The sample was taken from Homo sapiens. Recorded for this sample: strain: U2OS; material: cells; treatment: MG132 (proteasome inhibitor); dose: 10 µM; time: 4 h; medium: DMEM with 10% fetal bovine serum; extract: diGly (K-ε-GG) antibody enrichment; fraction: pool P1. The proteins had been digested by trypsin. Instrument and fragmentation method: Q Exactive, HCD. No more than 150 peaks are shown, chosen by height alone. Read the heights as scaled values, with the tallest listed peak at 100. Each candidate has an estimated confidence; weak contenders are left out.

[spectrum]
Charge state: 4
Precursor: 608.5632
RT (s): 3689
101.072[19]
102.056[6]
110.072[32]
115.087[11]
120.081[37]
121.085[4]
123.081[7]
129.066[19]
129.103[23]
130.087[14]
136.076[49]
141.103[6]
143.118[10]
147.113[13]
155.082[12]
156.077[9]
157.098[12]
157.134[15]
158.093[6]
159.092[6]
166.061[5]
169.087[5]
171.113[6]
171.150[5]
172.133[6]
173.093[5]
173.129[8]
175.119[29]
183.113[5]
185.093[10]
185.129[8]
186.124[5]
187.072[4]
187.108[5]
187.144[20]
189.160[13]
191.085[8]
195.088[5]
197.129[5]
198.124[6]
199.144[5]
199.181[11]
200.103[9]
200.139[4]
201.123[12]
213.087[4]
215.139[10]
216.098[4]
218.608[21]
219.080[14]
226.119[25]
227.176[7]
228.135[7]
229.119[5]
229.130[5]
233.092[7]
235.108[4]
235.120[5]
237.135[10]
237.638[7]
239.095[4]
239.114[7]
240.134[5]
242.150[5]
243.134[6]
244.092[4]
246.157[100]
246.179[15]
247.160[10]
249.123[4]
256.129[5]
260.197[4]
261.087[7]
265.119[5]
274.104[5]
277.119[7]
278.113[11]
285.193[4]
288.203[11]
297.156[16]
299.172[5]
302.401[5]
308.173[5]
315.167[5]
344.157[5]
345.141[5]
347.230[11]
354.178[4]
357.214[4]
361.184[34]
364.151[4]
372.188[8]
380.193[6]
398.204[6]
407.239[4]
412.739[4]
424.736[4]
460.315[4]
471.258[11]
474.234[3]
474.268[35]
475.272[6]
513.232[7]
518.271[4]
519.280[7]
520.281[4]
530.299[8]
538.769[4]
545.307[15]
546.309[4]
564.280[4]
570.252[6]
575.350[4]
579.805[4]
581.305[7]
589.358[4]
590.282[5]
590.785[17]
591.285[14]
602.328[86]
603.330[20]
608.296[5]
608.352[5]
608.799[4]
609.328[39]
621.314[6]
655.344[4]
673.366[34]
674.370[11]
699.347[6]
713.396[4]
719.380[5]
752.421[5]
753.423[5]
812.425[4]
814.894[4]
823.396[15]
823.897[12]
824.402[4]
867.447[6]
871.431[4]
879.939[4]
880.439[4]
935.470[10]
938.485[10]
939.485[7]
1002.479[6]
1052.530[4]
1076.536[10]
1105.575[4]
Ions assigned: y1 +R (175.119); y2 +A (246.157); y3 +D (361.184); y4 +L (474.268); y5 +A (545.307); y6 +G (602.328); y7 +A (673.366); b2 +K(+114.04)E (372.188); b3 +V (471.258); b4 +K(+114.04) (713.396); b7 +YEA (1076.536); b7²⁺ (538.769); b13²⁺ (823.396); b14²⁺ +L (879.939); y1-NH3 (158.093); y2-NH3 (229.130); y3-NH3 (344.157); y13-NH3²⁺ (621.314); b2-H2O (354.178); b14-NH3²⁺ (871.431); int(AGA) (200.103); int(GLA) (242.150); int(TDG) (274.104); int(APQ) (297.156); int(GLAG) (299.172); int(ATDG) (345.141); int(YEA) (364.151); int(PQAT) (398.204); int(PQATD) (513.232); int(PQATDG) (570.252); Imm-Q (101.072); Imm-E (102.056); Imm-Y (136.076); y2 M+1 (247.160); y4 M+1 (475.272); y5 M+1 (546.309); y6 M+1 (603.330); y7 M+1 (674.370); b13²⁺ M+1 (823.897); b13²⁺ M+2 (824.402); b14²⁺ M+1 (880.439)
Likeliest peptide: K(+114.04)EVK(+114.04)YEAPQATDGLAGALDAR (85%)
PTMs: a diglycine remnant of ubiquitin on K1 and a diglycine remnant of ubiquitin on K4
Error: +4.0 ppm
Cleavages seen: 12 of 20
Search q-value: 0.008
Source protein: Target of Myb1 membrane trafficking protein (TOM1, O60784)
Position in protein: 382-402
Protein's organism: Homo sapiens
Residues whose order the peaks leave open: K1-E2, Y5-A7, P8-G13